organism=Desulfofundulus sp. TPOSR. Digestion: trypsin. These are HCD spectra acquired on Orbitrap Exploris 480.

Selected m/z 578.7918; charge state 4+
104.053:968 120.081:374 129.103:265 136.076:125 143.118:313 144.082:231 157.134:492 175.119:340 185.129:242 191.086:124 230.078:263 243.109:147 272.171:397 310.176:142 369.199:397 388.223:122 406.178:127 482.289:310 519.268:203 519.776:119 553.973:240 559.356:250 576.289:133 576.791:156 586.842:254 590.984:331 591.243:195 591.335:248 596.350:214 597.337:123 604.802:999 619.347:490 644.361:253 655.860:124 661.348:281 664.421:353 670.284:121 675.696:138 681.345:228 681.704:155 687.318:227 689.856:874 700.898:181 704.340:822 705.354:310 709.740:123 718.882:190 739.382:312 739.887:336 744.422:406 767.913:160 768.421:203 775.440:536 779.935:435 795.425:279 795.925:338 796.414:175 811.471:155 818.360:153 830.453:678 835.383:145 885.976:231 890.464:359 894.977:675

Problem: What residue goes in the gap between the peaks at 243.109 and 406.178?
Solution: Taking the difference yields 163.069, in agreement with tyrosine (Y), residue mass 163.063.

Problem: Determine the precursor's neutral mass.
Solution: 2311.138 Da, obtained as 4 × (m/z − 1.00728).

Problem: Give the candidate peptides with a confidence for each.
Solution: NQYANLMVGLGNFDGVHLGHR
Posterior probability: 0.99

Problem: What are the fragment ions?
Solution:
* 104.053 = imm(M)
* 120.081 = imm(F)
* 136.076 = imm(Y)
* 175.119 = y1
* 243.109 = b2
* 310.176 = y5²⁺
* 369.199 = y3
* 388.223 = y7²⁺
* 406.178 = b3
* 482.289 = y4
* 519.268 = y9²⁺
* 576.289 = y10²⁺
* 576.791 = y10²⁺+i
* 591.243 = b5
* 604.802 = y11²⁺
* 619.347 = y5
* 661.348 = y12²⁺
* 681.345 = y13-NH3²⁺
* 687.318 = b6-NH3
* 689.856 = y13²⁺
* 704.340 = b6
* 739.382 = y14²⁺
* 739.887 = y14²⁺+i
* 775.440 = y7
* 818.360 = b7-NH3
* 835.383 = b7
* 890.464 = y8

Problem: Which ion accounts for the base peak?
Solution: m/z: 604.802 | Ion: y11²⁺ | Description: the last 11 residues (GNFDGVHLGHR), charge 2+

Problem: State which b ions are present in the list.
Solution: b2, b3, b5, b6 and b7.

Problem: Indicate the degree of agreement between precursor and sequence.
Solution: The calculated m/z equals 578.7893; accordingly, the error equals +4.4 ppm.